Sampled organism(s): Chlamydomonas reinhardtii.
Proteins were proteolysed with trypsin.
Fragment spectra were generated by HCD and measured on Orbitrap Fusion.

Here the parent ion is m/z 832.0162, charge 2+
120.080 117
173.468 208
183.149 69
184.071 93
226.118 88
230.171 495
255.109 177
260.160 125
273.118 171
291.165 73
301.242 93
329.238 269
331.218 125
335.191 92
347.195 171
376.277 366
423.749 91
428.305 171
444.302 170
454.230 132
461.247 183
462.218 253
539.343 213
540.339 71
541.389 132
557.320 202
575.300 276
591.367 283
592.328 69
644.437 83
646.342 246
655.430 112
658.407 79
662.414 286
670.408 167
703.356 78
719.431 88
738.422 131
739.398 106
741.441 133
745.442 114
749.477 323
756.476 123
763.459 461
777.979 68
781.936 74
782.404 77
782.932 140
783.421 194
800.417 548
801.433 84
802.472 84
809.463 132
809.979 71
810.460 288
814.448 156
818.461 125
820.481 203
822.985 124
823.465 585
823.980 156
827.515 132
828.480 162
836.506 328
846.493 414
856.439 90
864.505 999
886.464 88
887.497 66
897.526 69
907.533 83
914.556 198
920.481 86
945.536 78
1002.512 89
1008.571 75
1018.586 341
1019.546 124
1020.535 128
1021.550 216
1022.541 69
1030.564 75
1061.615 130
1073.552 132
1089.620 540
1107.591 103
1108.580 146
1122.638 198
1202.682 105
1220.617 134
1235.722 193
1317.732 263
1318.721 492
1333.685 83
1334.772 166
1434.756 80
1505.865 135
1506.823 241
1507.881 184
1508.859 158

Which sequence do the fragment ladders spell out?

Precursor neutral mass is 1662.018 Da (m/z 832.0162, charge state 2+).

The y-ion series, read from the C-terminus, with a start of 19.018 (water plus a proton):
y1 376.277: +357.259 = K(+229.16)
y2 539.343: +163.066 = Y
y4 749.477: +210.134 = tentatively L/I + P, order unknown
y5 836.506: +87.029 = S
y6 907.533: +71.027 = A
y8 1122.638: +215.105 = tentatively N + T, or Q + S, order unknown
y9 1235.722: +113.084 = L/I
y10 1334.772: +99.050 = V
The last y ion falls 328.25 short of MH+, which corresponds to V with the terminal +229.16

b ions, from the N-terminus, starting at a proton (1.007):
b1 329.238: +328.231 = V with the terminal +229.16
b2 428.305: +99.067 = V
b3 541.389: +113.084 = L/I
b4 655.430: +114.041 = N
b5 756.476: +101.046 = T
b6 827.515: +71.039 = A
b7 914.556: +87.041 = S

Putting the steps together: [TMT6plex]-VVLNTAS<gap 210.134>YK[TMT6plex]. This is not a full sequence. L stands for leucine or isoleucine, which have the same mass.

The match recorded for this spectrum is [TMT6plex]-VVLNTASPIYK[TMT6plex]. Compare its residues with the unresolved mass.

210.134 = PI (calculated 210.137)
Total: 1662.012 Da calculated, 1662.018 Da from the precursor.

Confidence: confident
Fragment matches: whole tag (230.171); a1 (301.242); b1 (329.238); y1 (376.277); b2 (428.305); y2 (539.343); b3 (541.389); b4 (655.430); y4 (749.477); b5 (756.476); b6 (827.515); y5 (836.506); b7-NH3 (897.526); y6 (907.533); b7 (914.556); y8 (1122.638); y9 (1235.722); y10 (1334.772)